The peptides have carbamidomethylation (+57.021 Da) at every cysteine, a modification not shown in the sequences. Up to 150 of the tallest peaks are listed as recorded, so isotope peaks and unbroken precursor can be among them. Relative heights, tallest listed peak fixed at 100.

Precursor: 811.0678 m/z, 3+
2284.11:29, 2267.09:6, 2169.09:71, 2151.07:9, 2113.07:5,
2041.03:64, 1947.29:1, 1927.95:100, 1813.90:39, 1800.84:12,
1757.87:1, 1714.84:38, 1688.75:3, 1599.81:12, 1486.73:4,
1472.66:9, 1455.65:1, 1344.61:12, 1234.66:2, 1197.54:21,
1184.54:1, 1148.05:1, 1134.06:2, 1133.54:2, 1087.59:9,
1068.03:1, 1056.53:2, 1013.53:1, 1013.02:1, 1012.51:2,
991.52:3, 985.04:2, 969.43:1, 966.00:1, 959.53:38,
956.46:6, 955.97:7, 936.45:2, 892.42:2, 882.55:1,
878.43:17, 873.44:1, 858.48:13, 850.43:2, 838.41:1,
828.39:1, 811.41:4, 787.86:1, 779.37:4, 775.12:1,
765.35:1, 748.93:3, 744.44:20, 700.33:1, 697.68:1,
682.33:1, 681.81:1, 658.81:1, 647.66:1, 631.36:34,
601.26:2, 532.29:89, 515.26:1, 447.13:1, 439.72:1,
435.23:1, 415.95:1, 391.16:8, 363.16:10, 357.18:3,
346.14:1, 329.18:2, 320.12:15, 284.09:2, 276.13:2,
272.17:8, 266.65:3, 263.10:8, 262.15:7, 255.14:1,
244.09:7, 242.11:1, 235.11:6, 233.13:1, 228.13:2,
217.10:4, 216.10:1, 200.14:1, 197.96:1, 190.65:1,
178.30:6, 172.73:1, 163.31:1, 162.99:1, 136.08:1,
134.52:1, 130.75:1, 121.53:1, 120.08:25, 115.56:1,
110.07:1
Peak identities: 272.17: y2, 435.23: y3, 532.29: y4, 266.65: y4++, 631.36: y5, 744.44: y6, 858.48: y7, 959.53: y8, 1087.59: y9, 1234.66: y10, 1486.73: y12, 1599.81: y13, 1714.84: y14, 1813.90: y15, 1927.95: y16, 2041.03: y17, 2169.09: y19, 2284.11: y20, 263.10: b2, 320.12: b3, 391.16: b4, 1197.54: b11, 1344.61: b12, 1472.66: b13, 1800.84: b16, 255.14: y2-NH3, 515.26: y4-NH3, 955.97: y16-NH3++, 1012.51: y17-NH3++, 2151.07: y19-H2O, 2267.09: y20-NH3, 601.26: b6-NH3, 700.33: b7-NH3, 235.11: a2, 363.16: a4, 200.14: internal LN-CO, 216.10: internal TN, 228.13: internal LN, 244.09: internal DGA, 276.13: internal FQ, 329.18: internal TNL, 357.18: internal DGAL, 120.08: Imm-F, 136.08: Imm-Y, 1013.02: y17-NH3++ 13C
Suggested sequence: FDGALNVDLTEFQTNLVPYPR and a sodium ion in place of a proton (+21.982 Da), position not fixed by the fragments
Estimated probability: 90%
Neutral mass: 2430.182 Da

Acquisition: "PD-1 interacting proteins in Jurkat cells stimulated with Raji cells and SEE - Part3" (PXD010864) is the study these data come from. The sample was prepared from Homo sapiens. Conditions of this sample: strain: Jurkat T cells with Raji B cells; material: cell lysate; extract: Strep-Tactin affinity purification of PD-1 complexes. Digestion enzyme: trypsin. Acquisition instrument: Orbitrap Fusion Lumos. Fragments with a clear isotope pattern were recalculated as singly charged ions.